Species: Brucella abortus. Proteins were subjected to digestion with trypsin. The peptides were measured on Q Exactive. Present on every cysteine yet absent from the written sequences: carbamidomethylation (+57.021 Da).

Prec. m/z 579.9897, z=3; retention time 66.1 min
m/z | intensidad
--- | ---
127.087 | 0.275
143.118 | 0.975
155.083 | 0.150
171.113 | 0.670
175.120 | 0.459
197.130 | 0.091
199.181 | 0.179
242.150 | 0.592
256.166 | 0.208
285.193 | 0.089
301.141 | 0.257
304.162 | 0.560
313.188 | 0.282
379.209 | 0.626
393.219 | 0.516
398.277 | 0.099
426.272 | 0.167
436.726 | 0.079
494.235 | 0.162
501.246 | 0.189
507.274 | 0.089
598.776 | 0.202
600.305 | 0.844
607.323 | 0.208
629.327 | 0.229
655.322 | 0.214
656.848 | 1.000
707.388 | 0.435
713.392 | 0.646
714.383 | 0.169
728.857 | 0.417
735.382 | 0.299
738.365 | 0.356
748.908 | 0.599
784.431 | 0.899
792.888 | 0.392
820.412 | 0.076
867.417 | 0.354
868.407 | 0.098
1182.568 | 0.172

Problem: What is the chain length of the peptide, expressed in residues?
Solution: Number of residues: 16.

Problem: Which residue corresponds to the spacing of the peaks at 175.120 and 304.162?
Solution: The separation is 129.042, consistent with glutamate (E) at residue mass 129.043.

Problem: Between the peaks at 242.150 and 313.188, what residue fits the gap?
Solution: For a gap of 71.038, the match is alanine (A), with residue mass 71.037.

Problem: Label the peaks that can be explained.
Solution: 143.118 = a2; 171.113 = b2; 175.120 = y1; 197.130 = int. PV; 242.150 = b3; 256.166 = int. LAA; 285.193 = a4; 304.162 = y2; 313.188 = b4; 393.219 = y6++; 398.277 = a5; 426.272 = b5; 507.274 = y8++; 600.305 = y10++; 629.327 = y5; 656.848 = y11++; 713.392 = y12++; 748.908 = y13++; 784.431 = y14++; 1182.568 = y10-NH3

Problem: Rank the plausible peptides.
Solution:
1. GLAALIGEIDRPVEER: 99%